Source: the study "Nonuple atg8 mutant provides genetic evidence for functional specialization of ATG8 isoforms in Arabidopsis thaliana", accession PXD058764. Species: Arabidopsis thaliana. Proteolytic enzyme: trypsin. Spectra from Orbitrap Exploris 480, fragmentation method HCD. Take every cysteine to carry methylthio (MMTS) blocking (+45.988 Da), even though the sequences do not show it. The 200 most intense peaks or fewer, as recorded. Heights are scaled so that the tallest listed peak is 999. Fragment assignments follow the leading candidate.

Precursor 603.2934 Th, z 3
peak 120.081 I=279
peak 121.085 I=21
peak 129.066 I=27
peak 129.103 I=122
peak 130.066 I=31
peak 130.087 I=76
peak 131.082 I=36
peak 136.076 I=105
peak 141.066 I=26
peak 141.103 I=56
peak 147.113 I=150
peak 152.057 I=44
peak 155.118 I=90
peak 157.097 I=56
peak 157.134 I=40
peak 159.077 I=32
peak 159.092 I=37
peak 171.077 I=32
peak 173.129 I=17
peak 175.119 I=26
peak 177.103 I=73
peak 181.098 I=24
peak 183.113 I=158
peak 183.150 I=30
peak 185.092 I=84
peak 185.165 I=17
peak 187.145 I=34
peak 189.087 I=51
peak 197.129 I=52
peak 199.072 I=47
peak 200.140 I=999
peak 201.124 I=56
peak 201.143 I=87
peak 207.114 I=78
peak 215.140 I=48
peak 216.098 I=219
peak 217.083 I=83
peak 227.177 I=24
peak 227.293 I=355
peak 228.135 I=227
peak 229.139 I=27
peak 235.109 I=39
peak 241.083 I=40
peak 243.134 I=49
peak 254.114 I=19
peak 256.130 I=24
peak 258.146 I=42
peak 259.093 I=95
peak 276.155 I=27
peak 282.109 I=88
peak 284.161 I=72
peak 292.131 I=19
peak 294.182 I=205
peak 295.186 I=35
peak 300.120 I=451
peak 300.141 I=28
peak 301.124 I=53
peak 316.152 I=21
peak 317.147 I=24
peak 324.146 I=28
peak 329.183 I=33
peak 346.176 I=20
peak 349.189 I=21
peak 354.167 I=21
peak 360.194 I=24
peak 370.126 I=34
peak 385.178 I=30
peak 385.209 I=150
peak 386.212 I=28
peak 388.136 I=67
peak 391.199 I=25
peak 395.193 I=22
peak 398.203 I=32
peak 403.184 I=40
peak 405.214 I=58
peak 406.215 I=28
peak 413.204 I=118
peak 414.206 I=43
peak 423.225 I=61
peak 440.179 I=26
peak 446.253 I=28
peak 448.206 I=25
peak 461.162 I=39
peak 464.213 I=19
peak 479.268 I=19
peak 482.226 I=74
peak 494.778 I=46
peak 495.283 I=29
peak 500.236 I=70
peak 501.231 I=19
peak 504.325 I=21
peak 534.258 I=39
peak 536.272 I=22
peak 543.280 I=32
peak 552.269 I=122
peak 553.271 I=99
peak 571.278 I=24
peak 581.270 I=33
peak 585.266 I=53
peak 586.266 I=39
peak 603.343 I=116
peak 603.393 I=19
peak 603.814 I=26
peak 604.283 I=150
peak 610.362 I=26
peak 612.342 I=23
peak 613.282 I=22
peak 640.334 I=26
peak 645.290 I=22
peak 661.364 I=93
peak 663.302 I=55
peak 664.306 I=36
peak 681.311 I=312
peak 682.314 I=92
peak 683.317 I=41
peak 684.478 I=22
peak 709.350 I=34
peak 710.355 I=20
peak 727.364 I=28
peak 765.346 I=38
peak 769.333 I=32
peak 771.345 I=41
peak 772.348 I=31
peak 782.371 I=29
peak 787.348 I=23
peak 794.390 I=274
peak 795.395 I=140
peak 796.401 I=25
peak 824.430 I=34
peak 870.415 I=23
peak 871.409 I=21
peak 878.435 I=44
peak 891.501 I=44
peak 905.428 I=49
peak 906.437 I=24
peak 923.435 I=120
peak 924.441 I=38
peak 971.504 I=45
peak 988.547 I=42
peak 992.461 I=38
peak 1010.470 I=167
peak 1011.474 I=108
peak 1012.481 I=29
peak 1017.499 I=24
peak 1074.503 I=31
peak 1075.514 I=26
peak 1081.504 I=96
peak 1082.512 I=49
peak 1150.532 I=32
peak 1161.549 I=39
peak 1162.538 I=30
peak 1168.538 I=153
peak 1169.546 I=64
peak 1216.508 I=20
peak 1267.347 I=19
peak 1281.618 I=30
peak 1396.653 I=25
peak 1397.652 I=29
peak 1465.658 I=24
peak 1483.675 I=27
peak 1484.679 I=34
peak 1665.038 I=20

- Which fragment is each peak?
  120.081,imm(F)
121.085,imm(F) M+1
129.103,y1-H2O
130.087,y1-NH3
131.082,SA-CO internal
141.066,SA-H2O internal
147.113,y1
157.097,PS-CO internal
159.077,SA internal
173.129,IS-CO internal
183.113,IS-H2O internal
185.092,PS internal
189.087,SE-CO internal
199.072,SE-H2O internal
200.140,a2
201.124,IS internal
201.143,a2 M+1
215.140,EI-CO internal
217.083,SE internal
228.135,b2
229.139,b2 M+1
241.083,EE-H2O internal
243.134,EI internal
259.093,EE internal
282.109,PSD-H2O internal
294.182,y2
295.186,y2 M+1
300.120,PSD internal
301.124,PSD internal M+1
316.152,SDI internal
370.126,EEE-H2O internal
388.136,EEE internal
395.193,b4-NH3
403.184,SDIS internal
405.214,y3-H2O
406.215,y3-H2O M+1
413.204,LPSD internal
414.206,LPSD internal M+1
423.225,y3
500.236,PSDIS internal
534.258,y4-H2O
552.269,y4
571.278,PSDISA internal
640.334,b6
663.302,y5-H2O
664.306,y5-H2O M+1
681.311,y5
682.314,y5 M+1
683.317,y5 M+2
709.350,b7-H2O
710.355,b7-H2O M+1
727.364,b7
794.390,y6
795.395,y6 M+1
796.401,y6 M+2
905.428,y7-H2O
906.437,y7-H2O M+1
923.435,y7
924.441,y7 M+1
992.461,y8-H2O
1010.470,y8
1011.474,y8 M+1
1012.481,y8 M+2
1081.504,y9
1082.512,y9 M+1
1150.532,y10-H2O
1168.538,y10
1169.546,y10 M+1
1281.618,y11
1396.653,y12
1397.652,y12 M+1
1483.675,y13
1484.679,y13 M+1

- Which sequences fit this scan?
  NLPSDISASEIEEEFK
Reliability: secure

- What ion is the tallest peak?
  The m/z 200.140 peak is a2, meaning the first 2 residues (NL), charge 1+, minus CO.